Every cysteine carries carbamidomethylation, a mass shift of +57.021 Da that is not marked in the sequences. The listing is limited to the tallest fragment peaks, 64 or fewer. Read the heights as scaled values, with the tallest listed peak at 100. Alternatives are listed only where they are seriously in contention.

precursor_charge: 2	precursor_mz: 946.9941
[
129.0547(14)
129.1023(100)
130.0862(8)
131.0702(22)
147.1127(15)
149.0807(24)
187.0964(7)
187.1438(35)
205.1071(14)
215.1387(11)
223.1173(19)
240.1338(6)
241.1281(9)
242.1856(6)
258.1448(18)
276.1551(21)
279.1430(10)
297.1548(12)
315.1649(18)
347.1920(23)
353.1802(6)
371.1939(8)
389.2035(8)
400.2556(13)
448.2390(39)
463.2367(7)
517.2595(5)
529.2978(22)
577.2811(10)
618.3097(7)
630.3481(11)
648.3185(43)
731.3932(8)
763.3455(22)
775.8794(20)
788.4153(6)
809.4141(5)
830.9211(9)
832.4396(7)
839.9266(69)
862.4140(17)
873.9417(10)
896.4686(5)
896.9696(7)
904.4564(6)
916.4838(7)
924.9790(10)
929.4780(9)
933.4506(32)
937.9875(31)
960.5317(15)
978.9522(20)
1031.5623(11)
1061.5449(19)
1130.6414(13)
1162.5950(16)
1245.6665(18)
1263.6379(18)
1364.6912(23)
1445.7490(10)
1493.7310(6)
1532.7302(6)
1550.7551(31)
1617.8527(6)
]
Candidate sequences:
1. TLKGETTTKAVDAETAEK [0.99]
Modifications: none
Precursor error: -0.1 ppm
Intensity explained: 78%
Cleavages seen: 17 of 17
Taxon: Streptococcus sp.
Order not shown by the fragments: none
Peak identities:
- y1, 147.1127
- y2, 276.1551
- y3, 347.1920
- y4, 448.2390
- y5, 577.2811
- y6, 648.3185
- y7, 763.3455
- y8, 862.4140
- y9, 933.4506
- y10, 1061.5449
- y11, 1162.5950
- y12, 1263.6379
- y13, 1364.6912
- y14, 1493.7310
- y15, 1550.7551
- y15²⁺, 775.8794
- y16²⁺, 839.9266
- y17²⁺, 896.4686
- b2, 215.1387
- b4, 400.2556
- b5, 529.2978
- b6, 630.3481
- b7, 731.3932
- b8, 832.4396
- b9, 960.5317
- b10, 1031.5623
- b11, 1130.6414
- b12, 1245.6665
- b14, 1445.7490
- b16²⁺, 809.4141
- b17²⁺, 873.9417
- y1-H2O, 129.1023
- y1-NH3, 130.0862
- y2-H2O, 258.1448
- y15-H2O, 1532.7302
- y16-H2O²⁺, 830.9211
- a2, 187.1438
- parent-H2O²⁺, 937.9875
- internal LK, 242.1856
- internal KGE-H2O, 297.1548
- internal KGE, 315.1649
- y17²⁺+i, 896.9696

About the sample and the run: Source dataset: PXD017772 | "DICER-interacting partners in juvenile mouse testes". This one is from Mus musculus. The study asks which proteins interact with the endonuclease DICER in male germ cells, as part of work on DICER's role in processing pericentric major satellite repeat transcripts during spermatogenesis. DICER was immunoprecipitated from juvenile mouse testis lysate in two replicates and compared with a rabbit IgG control immunoprecipitation. Experimental condition: material: testis lysate; time: 17-18 days postpartum; treatment: anti-DICER immunoprecipitation; extract: immunoprecipitate, on-bead trypsin digest. Enzyme: trypsin. Spectra were recorded on Q Exactive HF-X using HCD fragmentation.